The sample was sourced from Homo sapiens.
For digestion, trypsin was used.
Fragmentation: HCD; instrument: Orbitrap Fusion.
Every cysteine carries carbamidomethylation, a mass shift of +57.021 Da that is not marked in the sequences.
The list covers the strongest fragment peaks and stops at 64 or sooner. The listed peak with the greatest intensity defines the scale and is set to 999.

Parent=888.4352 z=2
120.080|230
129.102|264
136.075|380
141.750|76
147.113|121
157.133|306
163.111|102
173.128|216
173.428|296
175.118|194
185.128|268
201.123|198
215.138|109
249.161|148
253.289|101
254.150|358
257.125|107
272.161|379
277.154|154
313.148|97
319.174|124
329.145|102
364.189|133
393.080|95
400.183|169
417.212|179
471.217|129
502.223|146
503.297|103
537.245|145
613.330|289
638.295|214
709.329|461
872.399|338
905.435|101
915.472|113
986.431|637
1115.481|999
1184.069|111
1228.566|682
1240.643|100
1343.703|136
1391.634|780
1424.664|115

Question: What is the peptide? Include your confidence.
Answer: ALSIYLENYATSMGSR
Estimated probability: 0.99

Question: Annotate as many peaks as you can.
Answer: immonium Y at 136.075, a(2) at 157.133, int LS-CO at 173.128, y(1) at 175.118, b(2) at 185.128, int LS at 201.123, int IY-CO at 249.161, b(3)-H2O at 254.150, b(3) at 272.161, int IY at 277.154, y(3) at 319.174, int SIY at 364.189, y(5) at 537.245, y(6) at 638.295, y(7) at 709.329, y(8) at 872.399, y(9) at 986.431, y(10) at 1115.481, y(11) at 1228.566, y(12) at 1391.634

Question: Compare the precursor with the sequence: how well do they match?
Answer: Error in ppm: -0.1 (calculated m/z 888.4353).

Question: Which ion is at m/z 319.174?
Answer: The peak at m/z 319.174 is y(3): the last 3 residues (GSR), charge 1+.

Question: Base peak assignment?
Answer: m/z 1115.481 is y(10): the last 10 residues (ENYATSMGSR), charge 1+.